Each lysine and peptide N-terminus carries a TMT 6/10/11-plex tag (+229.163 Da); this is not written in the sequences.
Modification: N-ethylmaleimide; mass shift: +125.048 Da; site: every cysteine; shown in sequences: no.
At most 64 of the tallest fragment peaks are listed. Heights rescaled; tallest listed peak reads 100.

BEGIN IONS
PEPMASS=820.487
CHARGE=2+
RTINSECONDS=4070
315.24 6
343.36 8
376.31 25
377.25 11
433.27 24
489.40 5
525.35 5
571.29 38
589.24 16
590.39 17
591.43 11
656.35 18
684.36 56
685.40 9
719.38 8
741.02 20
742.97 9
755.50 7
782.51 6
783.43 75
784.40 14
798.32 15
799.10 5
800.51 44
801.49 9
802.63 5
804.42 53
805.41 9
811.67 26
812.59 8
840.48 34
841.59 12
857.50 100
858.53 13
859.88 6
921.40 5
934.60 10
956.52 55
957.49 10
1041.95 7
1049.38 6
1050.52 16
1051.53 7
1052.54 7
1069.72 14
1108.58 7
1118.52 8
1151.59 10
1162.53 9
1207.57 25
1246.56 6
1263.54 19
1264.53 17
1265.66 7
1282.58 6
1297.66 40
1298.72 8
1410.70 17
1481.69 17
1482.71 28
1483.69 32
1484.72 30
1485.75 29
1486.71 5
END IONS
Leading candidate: ICIVGPNGVGK 99%
Mods: only the fixed ones; Chemical formula: C68[13C]8H128N16[15N]2O19S; Calculated monoisotopic mass: 1638.9533 Da; Bond coverage: 9 of 10; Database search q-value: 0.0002; Organism: Mus musculus; Order taken from the database: P6-N7
Matched peaks: a1 315.24 | b1 343.36 | y1 376.31 | y2 433.27 | b2 571.29 | y4 589.24 | a3 656.35 | b3 684.36 | b3 iso1 685.40 | a4 755.50 | y6-H2O 782.51 | b4 783.43 | b4 iso1 784.40 | y6 800.51 | y6 iso1 801.49 | precursor-H2O++ 811.67 | b5 840.48 | b5 iso1 841.59 | y7 857.50 | y7 iso1 858.53 | y8 956.52 | y8 iso1 957.49 | y9 1069.72 | b8 1108.58 | b9 1207.57 | b10-H2O 1246.56 | y10 1297.66 | y10 iso1 1298.72

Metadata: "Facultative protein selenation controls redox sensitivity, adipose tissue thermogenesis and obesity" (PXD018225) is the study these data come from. Material from Mus musculus was analysed. Protease used: trypsin. How were the spectra acquired? On LTQ Orbitrap Velos, using CID. Fragment tolerance: 0.5 m/z.